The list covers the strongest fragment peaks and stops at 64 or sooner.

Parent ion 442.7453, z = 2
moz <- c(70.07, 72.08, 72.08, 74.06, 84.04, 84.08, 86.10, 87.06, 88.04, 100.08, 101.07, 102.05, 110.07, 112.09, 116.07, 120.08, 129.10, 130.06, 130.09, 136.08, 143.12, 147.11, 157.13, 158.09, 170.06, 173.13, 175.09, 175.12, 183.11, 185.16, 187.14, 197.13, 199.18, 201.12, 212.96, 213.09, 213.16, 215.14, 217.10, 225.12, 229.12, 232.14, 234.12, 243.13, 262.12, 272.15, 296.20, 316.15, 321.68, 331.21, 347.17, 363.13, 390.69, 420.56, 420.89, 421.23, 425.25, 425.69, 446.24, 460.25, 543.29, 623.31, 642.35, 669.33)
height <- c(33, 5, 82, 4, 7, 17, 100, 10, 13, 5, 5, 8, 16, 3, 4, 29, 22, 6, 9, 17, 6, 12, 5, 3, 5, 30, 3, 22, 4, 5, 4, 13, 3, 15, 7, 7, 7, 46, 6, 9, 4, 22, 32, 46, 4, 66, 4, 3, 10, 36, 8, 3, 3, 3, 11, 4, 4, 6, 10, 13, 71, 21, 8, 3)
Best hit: ELVPDVGR
Chance of being right: 99%
Lower-ranked matches: none
PTMs: none | Error: -0.3 ppm | Explained intensity: 63% | Backbone bonds with an ion: 6 of 7 | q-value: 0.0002 | Observed mass: 883.476 Da | Residues whose order the peaks leave open: E1-L2
Peak labels: 70.07 P immonium; 72.08 V immonium; 84.04 E-H2O immonium; 86.10 L/I immonium; 88.04 D immonium; 102.05 a1+; 112.09 R-NH3 immonium; 158.09 y1-NH3+; 175.12 y1+; 185.16 int. LV-CO; 197.13 int. VP; 213.09 int. PD; 213.16 int. LV; 215.14 a2+; 225.12 b2-H2O+; 232.14 y2+; 243.13 b2+; 272.15 y5++; 321.68 y6++; 331.21 y3+; 446.24 y4+; 543.29 y5+; 642.35 y6+

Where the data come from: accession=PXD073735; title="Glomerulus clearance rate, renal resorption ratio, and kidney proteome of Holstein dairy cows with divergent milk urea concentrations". The biological material was derived from Bos taurus. Conditions of this sample: strain: German Holstein; material: kidney cortex and medulla; medium: total mixed ration, 15% crude protein. Digest: trypsin. Instrument: Q Exactive HF.